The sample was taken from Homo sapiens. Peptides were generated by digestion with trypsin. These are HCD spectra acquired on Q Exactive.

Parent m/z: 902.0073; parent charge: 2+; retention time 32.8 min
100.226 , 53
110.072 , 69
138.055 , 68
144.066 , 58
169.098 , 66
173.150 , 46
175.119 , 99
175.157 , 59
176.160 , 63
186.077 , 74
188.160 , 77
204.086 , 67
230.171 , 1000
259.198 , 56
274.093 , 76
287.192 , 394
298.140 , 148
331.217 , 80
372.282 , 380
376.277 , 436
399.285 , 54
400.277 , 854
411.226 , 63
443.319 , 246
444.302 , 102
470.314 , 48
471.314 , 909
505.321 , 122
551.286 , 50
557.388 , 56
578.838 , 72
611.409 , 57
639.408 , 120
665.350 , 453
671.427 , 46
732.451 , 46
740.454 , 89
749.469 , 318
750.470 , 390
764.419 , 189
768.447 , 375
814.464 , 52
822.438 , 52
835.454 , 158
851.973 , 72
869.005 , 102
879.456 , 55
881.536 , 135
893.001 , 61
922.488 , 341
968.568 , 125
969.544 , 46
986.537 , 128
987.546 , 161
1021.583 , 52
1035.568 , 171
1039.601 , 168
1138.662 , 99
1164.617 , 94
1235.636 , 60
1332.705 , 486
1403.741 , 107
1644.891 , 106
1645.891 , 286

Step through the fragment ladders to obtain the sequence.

Neutral precursor mass: 1802.000 Da, from m/z 902.0073 at charge 2+.

The y series is read from the C-terminus and starts from water plus a proton (19.018):
y1 376.277: +357.259 = K(+229.16)
y2 505.321: +129.044 = E
y3 665.350: +160.029 = C(+57.02)
y4 764.419: +99.069 = V
y5 835.454: +71.035 = A
y6 922.488: +87.034 = S
y7 1035.568: +113.080 = L/I
y8 1164.617: +129.049 = E
y10 1332.705: +168.088 = possibly A + P (order not shown)
y11 1403.741: +71.036 = A
Gap between the last y ion and the whole peptide (MH+): 399.27 = possibly A + V, or G + L/I, after taking off the terminal +229.16 (order not shown)

b series, read from the N-terminus, beginning at a proton (1.007):
b1 287.192: +286.185 = G with the terminal +229.16
b2 400.277: +113.085 = L/I
b3 471.314: +71.037 = A
b5 639.408: +168.094 = possibly A + P (order not shown)
b6 768.447: +129.039 = E
b7 881.536: +113.089 = L/I
b8 968.568: +87.032 = S
b9 1039.601: +71.033 = A
b10 1138.662: +99.061 = V
Difference between MH+ less water and the last b ion: 646.33 = an unread stretch

Together the steps give [TMT6plex]-GLA[gap 168.094]ELSAVC[Carbamidomethyl]EK[TMT6plex], with each open stretch written as its mass. L is written for L/I.

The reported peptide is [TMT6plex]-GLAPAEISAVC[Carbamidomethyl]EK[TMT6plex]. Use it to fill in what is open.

PA accounts for the 168.094 gap (calc. 168.090).
The whole peptide comes to 1802.001 Da, against 1802.000 measured.

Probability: 0.99
Annotated peaks: AP internal 169.098 | intact tag 230.171 | a1 259.198 | b1 287.192 | PAE internal 298.140 | a2 372.282 | y1 376.277 | b2 400.277 | PAEI internal 411.226 | a3 443.319 | b3 471.314 | y2 505.321 | a5 611.409 | b5 639.408 | y3 665.350 | a6 740.454 | y4 764.419 | b6 768.447 | y5 835.454 | b7 881.536 | precursor-H2O²⁺ 893.001 | y6 922.488 | b8 968.568 | b9-H2O 1021.583 | y7 1035.568 | b9 1039.601 | b10 1138.662 | y8 1164.617 | y10 1332.705 | y11 1403.741